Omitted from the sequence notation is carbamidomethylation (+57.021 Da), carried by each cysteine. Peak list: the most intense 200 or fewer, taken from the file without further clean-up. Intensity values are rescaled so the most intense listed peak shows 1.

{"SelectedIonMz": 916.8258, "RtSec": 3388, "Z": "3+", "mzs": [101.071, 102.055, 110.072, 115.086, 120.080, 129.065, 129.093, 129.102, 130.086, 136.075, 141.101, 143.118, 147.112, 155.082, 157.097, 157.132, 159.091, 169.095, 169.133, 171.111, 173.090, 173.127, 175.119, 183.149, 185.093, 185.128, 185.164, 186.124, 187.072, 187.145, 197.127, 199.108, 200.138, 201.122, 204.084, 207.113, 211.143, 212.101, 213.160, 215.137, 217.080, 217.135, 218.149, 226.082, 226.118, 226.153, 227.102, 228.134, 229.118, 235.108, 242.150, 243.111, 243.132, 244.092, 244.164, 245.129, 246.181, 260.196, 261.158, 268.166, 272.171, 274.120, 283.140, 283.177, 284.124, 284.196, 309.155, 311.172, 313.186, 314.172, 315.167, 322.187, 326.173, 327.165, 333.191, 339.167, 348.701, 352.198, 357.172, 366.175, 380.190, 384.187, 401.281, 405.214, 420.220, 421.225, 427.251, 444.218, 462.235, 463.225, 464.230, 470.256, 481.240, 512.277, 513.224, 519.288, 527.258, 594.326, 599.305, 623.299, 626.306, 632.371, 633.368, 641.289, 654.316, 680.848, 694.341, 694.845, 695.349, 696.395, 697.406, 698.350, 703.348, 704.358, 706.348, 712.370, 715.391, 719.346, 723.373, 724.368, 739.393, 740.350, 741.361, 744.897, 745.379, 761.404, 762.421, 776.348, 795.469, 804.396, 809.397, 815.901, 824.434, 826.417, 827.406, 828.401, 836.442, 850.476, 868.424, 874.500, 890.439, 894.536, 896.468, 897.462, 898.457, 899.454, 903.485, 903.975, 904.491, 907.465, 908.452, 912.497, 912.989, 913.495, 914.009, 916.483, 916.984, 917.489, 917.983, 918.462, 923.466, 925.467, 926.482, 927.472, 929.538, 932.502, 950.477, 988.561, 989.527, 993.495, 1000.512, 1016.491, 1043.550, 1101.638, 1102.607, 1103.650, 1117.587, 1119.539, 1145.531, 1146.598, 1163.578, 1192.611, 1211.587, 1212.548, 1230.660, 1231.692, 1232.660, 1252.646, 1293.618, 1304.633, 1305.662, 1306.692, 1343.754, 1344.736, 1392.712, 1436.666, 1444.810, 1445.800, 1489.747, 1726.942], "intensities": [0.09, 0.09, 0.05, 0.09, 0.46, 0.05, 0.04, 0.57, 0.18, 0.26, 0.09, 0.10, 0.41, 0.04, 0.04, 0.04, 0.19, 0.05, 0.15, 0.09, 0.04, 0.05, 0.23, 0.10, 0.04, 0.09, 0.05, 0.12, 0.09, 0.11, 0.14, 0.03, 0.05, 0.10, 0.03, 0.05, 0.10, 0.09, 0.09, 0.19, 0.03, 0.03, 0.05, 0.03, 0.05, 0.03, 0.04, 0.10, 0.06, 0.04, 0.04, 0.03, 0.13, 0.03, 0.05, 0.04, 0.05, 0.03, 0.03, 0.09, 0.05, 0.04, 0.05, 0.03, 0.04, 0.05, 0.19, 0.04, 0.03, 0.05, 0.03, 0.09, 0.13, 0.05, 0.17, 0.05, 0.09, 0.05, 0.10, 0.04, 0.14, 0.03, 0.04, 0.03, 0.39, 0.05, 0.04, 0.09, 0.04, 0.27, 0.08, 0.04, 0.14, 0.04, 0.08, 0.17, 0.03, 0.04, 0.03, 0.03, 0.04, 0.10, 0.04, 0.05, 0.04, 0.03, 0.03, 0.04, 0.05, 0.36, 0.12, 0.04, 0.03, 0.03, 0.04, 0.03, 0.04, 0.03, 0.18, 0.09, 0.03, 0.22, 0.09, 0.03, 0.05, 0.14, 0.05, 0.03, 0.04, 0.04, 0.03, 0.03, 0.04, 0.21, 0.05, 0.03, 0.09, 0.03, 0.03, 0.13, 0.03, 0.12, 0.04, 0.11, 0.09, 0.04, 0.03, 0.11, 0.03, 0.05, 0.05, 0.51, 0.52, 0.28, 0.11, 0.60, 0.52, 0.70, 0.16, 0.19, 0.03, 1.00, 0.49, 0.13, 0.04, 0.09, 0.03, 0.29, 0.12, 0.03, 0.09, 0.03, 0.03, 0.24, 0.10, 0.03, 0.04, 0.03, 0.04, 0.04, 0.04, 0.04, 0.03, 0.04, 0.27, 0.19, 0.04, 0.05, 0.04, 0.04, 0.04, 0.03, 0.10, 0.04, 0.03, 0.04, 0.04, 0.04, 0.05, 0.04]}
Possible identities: {"GKPASAGEGAVPPNATLEINLELVSWK": "99%"}
Calculated monoisotopic mass: 2747.4494 Da; Precursor error: +2.2 ppm; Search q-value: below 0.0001; Observed mass: 2747.456 Da; Stretches of unproven order: G1-K2, A4-A6, G7-E8, G9-A10, P13-A15
Matched peaks: 102.055 is E immonium; 129.102 is y1-H2O; 130.086 is y1-NH3; 147.112 is y1; 159.091 is W immonium; 169.095 is b2-NH3; 186.124 is b2; 226.082 is GEG-H2O internal; 228.134 is GAV internal; 244.092 is GEG internal; 268.166 is AVP internal; 283.140 is PNA internal; 283.177 is b3; 309.155 is PPN internal; 327.165 is PASA internal; 333.191 is y2; 380.190 is PPNA internal; 384.187 is PNAT internal; 420.220 is y3; 421.225 is y3 iso1; 470.256 is LEIN internal; 481.240 is PPNAT internal; 512.277 is b6; 519.288 is y4; 594.326 is PPNATL internal; 632.371 is y5; 694.341 is b16-H2O(2+); 694.845 is b16-NH3(2+); 695.349 is b16-NH3(2+) iso1; 698.350 is b8; 703.348 is b16(2+); 761.404 is y6; 815.901 is b18-NH3(2+); 826.417 is b10; 874.500 is y7; 903.485 is y16-H2O(2+); 903.975 is y16-NH3(2+); 907.465 is b11-H2O; 908.452 is b11-NH3; 912.497 is y16(2+); 925.467 is b11; 988.561 is y8; 1101.638 is y9; 1230.660 is y10; 1304.633 is b15; 1343.754 is y11; 1444.810 is y12; 1726.942 is y15

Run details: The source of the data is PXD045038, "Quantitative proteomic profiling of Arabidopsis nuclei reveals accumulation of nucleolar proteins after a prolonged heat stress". In terms of species, the sample is from Arabidopsis thaliana. Conditions of this sample: strain: Col-0; material: seedling nuclei; time: 15-day-old seedlings; medium: MS medium with 1% sucrose; extract: nuclear protein extract. The digest was prepared with trypsin. Instrument used: Q Exactive Plus.